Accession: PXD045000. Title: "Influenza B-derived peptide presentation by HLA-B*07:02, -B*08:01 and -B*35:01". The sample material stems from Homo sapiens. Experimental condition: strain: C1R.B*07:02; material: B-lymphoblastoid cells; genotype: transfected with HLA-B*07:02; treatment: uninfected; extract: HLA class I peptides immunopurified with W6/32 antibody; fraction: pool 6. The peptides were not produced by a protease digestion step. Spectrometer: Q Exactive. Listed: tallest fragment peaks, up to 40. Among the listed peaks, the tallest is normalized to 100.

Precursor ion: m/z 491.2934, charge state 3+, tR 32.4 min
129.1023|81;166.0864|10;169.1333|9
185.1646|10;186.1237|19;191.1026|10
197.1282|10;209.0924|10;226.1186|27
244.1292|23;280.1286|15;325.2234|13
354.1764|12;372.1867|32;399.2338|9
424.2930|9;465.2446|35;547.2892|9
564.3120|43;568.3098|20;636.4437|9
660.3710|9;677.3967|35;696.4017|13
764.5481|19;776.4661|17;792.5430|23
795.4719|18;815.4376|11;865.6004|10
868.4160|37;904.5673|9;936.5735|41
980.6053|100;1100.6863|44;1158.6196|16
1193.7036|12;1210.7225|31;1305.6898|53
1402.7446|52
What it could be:
- DKQPVKVLVGKNF (confident, 99%)
Modifications: none
Molecular formula: C68H114N18O18
Bonds covered: 9 of 12
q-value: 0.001
From protein: Protein disulfide-isomerase (P4HB, P07237)
Protein positions: 365-377
Protein's organism: Homo sapiens
Measured neutral mass: 1470.858 Da
Ion assignments:
166.0864	y1
226.1186	b2-H2O
244.1292	b2
280.1286	y2
325.2234	int PVK
354.1764	b3-H2O
372.1867	b3
399.2338	int VGKN
424.2930	int PVKV
465.2446	y4
547.2892	y5-NH3
564.3120	y5
568.3098	b5
636.4437	int PVKVLV
660.3710	y6-NH3
677.3967	y6
696.4017	b6
776.4661	y7
795.4719	b7
904.5673	y8
1100.6863	y10